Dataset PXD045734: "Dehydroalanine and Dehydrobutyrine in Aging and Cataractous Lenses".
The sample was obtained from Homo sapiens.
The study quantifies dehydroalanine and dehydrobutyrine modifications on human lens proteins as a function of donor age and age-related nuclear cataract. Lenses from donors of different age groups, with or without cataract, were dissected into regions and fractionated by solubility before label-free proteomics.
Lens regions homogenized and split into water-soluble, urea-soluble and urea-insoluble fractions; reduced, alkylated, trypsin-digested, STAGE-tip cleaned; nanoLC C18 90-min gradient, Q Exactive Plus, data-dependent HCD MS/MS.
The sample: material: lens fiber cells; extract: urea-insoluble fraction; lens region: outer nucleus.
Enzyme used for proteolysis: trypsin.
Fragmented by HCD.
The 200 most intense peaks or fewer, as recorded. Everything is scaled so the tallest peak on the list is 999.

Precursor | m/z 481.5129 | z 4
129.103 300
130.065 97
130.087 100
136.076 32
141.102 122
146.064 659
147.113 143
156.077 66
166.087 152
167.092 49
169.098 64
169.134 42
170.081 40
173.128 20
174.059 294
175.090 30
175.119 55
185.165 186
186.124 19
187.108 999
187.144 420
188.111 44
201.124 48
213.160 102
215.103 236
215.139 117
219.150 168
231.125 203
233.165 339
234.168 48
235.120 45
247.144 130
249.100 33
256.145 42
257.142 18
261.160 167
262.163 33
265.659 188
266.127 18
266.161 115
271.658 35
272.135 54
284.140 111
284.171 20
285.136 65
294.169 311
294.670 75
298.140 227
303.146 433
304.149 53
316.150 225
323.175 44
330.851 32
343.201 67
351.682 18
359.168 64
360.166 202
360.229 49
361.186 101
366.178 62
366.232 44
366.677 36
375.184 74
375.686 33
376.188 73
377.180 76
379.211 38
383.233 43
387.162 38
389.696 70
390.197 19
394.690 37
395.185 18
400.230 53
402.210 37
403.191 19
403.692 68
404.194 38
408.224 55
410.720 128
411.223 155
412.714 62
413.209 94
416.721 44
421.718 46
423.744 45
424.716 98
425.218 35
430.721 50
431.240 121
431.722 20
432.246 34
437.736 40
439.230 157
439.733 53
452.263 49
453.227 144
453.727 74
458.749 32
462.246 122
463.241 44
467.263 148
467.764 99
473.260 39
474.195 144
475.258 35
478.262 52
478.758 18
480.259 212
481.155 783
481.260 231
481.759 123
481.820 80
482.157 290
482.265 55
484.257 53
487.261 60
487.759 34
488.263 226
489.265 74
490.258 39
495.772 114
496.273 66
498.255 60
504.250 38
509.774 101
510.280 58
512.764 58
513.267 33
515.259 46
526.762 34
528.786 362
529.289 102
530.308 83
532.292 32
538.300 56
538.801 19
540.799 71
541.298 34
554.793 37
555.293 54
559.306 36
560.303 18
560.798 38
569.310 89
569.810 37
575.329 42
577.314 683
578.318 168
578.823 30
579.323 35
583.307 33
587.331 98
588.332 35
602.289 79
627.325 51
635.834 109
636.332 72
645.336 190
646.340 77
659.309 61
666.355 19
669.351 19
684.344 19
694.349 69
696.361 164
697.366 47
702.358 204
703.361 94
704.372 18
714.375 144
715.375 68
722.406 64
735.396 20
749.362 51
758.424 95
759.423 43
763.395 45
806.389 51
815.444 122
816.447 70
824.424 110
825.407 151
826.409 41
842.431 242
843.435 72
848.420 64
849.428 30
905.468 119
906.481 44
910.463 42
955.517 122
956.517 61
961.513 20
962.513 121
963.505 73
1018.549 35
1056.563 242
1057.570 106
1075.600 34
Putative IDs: none found
Measured neutral mass: 1922.022 Da